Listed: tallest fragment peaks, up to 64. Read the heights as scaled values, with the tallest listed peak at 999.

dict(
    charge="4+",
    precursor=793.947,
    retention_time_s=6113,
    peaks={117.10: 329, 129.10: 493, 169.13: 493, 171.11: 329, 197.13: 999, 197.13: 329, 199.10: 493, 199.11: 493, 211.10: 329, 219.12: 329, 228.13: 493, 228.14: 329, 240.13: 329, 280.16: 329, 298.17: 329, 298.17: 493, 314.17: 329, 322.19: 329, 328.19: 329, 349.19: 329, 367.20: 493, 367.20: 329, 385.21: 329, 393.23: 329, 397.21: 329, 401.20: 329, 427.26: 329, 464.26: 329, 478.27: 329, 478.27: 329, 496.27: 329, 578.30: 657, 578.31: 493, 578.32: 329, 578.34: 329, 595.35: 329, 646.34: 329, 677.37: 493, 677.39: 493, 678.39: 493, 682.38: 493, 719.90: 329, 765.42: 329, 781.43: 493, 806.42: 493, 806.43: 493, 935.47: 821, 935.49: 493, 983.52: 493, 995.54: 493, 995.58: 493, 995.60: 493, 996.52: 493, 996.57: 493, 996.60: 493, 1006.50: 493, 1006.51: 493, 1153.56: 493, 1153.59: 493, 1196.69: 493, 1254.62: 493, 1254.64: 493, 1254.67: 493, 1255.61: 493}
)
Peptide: VPTPTVSVVDLVVQVEKKTFAEEVNAAFR
Estimated confidence: 99%
Other contenders: -
PTMs: none | Molecular formula: C144H234N36O44 | Bonds covered: 17 of 28 | Source protein: Glyceraldehyde-3-phosphate dehydrogenase A, chloroplastic (GAPA, P50362) | Residues: 272-300 | Neutral mass: 3171.759 Da | Order taken from the database: V1-P2, T3-T5, V9-D10, L11-V12, V13-K18, F28-R29
Assigned peaks:
322.19 → y2+
393.23 → y3+
464.26 → y4+
578.30 → y5+
677.37 → y6+
806.42 → y7+
935.47 → y8+
1006.50 → y9+
1153.56 → y10+
1254.62 → y11+
983.52 → y17++
197.13 → b2+
496.27 → b5+
595.35 → b6+
682.38 → b7+
781.43 → b8+
995.54 → b10+
280.16 → b3-H2O+
478.27 → b5-H2O+
328.19 → internal VDL
385.21 → internal PTVS
397.21 → internal PTPT

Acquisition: The sample comes from Chlamydomonas reinhardtii. Digestion enzyme: trypsin. The mass spectrometer was TripleTOF 5600.